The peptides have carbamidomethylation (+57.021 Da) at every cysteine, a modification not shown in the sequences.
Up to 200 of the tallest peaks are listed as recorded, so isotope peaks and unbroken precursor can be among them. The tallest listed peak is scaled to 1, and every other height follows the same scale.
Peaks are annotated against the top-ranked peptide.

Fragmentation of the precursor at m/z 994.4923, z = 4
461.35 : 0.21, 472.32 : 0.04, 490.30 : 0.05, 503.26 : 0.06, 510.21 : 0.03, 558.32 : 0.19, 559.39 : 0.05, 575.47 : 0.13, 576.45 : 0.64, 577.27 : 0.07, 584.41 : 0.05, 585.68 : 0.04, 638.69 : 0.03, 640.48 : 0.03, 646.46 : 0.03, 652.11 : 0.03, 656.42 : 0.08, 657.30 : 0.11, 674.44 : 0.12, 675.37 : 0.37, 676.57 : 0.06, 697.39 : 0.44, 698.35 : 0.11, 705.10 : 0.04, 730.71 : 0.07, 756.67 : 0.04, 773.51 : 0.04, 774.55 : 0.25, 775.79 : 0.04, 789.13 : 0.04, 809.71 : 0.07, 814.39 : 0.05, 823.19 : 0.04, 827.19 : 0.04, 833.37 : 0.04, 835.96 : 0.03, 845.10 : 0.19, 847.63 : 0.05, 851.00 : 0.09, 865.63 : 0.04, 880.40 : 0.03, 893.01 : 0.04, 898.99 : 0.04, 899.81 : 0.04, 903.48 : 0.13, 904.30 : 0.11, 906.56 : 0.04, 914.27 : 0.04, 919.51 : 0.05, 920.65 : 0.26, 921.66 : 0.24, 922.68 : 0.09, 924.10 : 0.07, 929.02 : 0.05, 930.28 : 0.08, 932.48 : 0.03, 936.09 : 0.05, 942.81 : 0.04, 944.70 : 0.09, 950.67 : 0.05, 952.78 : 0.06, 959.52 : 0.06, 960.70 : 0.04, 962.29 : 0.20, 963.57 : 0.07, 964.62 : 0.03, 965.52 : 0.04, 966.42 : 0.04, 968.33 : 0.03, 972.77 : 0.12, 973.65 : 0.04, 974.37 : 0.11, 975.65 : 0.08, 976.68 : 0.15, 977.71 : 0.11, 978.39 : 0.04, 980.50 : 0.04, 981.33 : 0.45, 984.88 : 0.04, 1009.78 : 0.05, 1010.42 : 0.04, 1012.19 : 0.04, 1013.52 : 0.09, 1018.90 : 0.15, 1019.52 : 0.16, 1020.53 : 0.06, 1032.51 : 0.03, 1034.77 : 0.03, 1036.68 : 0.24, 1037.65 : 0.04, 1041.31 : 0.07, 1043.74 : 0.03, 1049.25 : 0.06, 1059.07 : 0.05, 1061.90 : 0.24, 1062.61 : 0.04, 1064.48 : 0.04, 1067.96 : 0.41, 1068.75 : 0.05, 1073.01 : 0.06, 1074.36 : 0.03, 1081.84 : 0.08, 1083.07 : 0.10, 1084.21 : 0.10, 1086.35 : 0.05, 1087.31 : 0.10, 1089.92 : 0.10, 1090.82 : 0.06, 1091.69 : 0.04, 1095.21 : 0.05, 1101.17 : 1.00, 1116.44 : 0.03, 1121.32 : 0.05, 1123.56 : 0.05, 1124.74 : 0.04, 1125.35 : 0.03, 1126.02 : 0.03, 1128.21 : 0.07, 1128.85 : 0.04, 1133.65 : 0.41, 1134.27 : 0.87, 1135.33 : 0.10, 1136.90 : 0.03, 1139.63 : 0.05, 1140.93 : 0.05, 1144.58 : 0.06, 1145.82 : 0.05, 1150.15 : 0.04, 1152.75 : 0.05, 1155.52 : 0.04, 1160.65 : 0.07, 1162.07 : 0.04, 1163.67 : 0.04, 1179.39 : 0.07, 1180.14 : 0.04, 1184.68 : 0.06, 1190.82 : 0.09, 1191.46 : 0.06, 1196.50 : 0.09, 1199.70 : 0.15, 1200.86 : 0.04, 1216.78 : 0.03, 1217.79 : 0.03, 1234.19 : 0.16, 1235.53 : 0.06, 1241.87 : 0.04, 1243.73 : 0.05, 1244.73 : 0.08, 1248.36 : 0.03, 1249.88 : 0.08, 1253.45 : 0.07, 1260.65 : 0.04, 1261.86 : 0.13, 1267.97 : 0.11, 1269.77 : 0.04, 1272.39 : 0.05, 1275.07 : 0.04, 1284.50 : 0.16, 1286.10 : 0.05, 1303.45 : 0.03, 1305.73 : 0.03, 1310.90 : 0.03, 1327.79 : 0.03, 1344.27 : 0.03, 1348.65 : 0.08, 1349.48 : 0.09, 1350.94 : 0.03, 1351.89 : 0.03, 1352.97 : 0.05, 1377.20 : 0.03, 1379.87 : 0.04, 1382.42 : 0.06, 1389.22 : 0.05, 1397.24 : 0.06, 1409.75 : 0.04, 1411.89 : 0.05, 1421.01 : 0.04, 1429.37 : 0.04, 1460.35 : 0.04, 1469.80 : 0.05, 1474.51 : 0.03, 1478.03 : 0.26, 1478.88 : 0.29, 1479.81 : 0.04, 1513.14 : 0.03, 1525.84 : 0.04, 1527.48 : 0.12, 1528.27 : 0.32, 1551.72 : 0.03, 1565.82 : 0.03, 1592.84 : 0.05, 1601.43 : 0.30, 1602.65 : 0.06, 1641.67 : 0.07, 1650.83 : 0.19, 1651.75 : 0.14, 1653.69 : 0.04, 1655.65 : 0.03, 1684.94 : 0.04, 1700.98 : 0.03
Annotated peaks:
* 461.35 = y4
* 576.45 = y5
* 675.37 = y6
* 774.55 = y7
* 584.41 = b5
* 697.39 = b6
* 1036.68 = b9
* 1199.70 = b10
* 845.10 = b15(2+)
* 1284.50 = b25(2+)
* 1601.43 = b31(2+)
* 1650.83 = b32(2+)
* 558.32 = y5-18
* 903.48 = y8-18
* 559.39 = y5-18 isotope
* 577.27 = y5 isotope
* 698.35 = b6 isotope
* 1037.65 = b9 isotope
* 1200.86 = b10 isotope
Candidate peptides: {"LKNDILPLEYPYGTASTTGGSTSTVEGSDVFVVN(deam)GQTR": "85%", "none of these": "15%"}
PTMs: deamidation on N34; Monoisotopic mass: 3973.9433 Da; Precursor error: -0.8 ppm; Matched intensity: 21%; Bond coverage: 10 of 37

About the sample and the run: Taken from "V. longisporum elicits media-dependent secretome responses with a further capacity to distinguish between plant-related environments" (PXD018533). The biological source of the sample is Verticillium longisporum. The sample: strain: Vl43; material: culture supernatant (exoproteome); medium: simulated xylem medium; time: 4 days in test medium after 4 days pre-culture. The proteins had been digested by trypsin. Instrument: LTQ Orbitrap Velos; fragmentation: CID. Low-resolution MS/MS; allow 0.5 m/z on fragment masses.